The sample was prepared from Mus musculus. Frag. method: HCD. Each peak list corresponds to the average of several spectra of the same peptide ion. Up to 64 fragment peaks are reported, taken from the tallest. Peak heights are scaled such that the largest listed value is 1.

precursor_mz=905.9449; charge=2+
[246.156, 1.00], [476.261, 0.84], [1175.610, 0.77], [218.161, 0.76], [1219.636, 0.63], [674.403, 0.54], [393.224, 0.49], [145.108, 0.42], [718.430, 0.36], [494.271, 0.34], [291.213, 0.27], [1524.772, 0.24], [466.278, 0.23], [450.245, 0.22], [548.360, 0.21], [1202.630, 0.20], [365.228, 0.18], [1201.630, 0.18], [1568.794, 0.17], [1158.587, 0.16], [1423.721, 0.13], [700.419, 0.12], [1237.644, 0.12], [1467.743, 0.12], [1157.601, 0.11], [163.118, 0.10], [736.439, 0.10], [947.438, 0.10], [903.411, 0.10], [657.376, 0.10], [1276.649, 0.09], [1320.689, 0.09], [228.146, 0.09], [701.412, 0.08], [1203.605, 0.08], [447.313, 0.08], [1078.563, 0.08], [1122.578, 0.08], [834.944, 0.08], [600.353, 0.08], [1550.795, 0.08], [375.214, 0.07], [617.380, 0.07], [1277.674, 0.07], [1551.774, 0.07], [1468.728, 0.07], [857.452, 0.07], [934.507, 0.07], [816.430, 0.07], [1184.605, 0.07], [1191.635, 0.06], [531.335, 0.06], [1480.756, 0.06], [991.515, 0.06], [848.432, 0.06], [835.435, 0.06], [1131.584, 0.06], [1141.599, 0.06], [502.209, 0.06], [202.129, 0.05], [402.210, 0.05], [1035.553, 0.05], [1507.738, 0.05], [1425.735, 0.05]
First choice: (itraq4)-TFTPSTTDTS(ph)TRK(itraq4)
Posterior probability: 85%
Not ruled out: (itraq4)-TFTPSTTDT(ph)STRK(itraq4) [10%]
Modified residues: an iTRAQ 4-plex tag on the N-terminus, phosphorylation on S10 and an iTRAQ 4-plex tag on K13 | Cleavages seen: 6 of 12 | Protein: C5a anaphylatoxin chemotactic receptor 1 (C5ar1, P30993) | Protein positions: 335-347 | Protein's organism: Mus musculus | Residues the ladder does not order: P4-S10
Fragment assignments for the leading candidate: 246.16 b1, 476.26 b3-H2O, 218.16 a1, 1219.64 y10-H3PO4, 393.22 b2, 145.11 whole tag, 718.43 y5-H3PO4, 494.27 b3, 291.21 y1, 466.28 a3, 548.36 y3, 365.23 a2, 1467.74 y12-H3PO4, 1320.69 y11-H3PO4, 447.31 y2, 1122.58 y9-H3PO4, 375.21 b2-H2O, 617.38 y4-H3PO4, 1468.73 y12-H3PO4 M+1, 934.51 y7-H3PO4, 531.34 y3-NH3, 502.21 int PSTTD, 1035.55 y8-H3PO4